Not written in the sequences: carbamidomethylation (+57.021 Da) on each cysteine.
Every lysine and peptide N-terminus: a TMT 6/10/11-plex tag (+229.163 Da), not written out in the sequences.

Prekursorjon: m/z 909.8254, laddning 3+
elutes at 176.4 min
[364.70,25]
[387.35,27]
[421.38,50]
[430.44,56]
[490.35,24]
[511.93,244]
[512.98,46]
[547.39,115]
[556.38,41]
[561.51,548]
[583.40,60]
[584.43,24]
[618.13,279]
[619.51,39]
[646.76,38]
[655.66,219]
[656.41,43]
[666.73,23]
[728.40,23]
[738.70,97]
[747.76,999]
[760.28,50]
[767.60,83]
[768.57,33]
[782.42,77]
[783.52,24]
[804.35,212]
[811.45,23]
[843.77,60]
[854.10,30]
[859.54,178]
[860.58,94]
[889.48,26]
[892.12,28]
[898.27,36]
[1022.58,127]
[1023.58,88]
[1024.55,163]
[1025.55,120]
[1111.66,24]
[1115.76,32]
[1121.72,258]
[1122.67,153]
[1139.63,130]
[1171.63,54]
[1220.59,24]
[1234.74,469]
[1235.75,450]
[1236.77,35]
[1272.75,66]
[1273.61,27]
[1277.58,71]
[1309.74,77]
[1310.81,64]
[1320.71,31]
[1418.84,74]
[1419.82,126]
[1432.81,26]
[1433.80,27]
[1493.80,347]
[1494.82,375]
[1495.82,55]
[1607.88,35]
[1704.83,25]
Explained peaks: {"y(3)": 387.35, "y(5)": 583.40, "y(7)": 767.60, "y(9)": 1024.55, "y(10)": 1111.66, "y(10)²⁺": 556.38, "y(12)": 1309.74, "y(12)²⁺": 655.66, "y(14)": 1493.80, "y(14)²⁺": 747.76, "y(15)²⁺": 804.35, "b(6)": 859.54, "b(7)": 1022.58, "b(7)²⁺": 511.93, "b(8)²⁺": 561.51, "b(9)": 1234.74, "b(9)²⁺": 618.13, "b(11)": 1418.84, "y(14)-H2O²⁺": 738.70, "b(5)-H2O": 728.40, "b(15)-H2O²⁺": 892.12, "b(8) or b(19)²⁺": 1121.72, "y(5)+i": 584.43, "y(7)+i": 768.57, "b(6)+i": 860.58, "b(7)+i": 1023.58, "y(9)+i": 1025.55, "b(9)+i": 1235.75, "y(12)+i": 1310.81, "y(14)+i": 1494.82}
Likeliest peptide: TAQDTLYVLPSPTSPCPSPVLVR (0.90)
PTMs: only the fixed ones | Chemical formula: C119[13C]4H200N29[15N]O37S | Precursor error: +1.0 ppm | Explained intensity: 77% | Bond coverage: 10 of 22 | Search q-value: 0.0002 | Measured neutral mass: 2726.454 Da | Order not fixed by the main ion series: T1-L6, P10-S11, P12-T13, P15-C16, P17-S18, P19-V20, L21-R23

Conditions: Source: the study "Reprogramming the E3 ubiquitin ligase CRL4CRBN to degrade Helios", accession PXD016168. The sample originates from Homo sapiens. Experimental condition: run type: fraction series; strain: Jurkat; material: cells; health: T-cell acute lymphoblastic leukemia cell line; time: 4 hours; tmt channels: vehicle (DMSO) x3, ALV1 1 µM, ALV2 1 µM; fraction: 23. Peptides were produced with trypsin as the protease. Instrument and fragmentation method: Orbitrap Fusion Lumos, CID. Fragment m/z values are accurate only to about 0.5.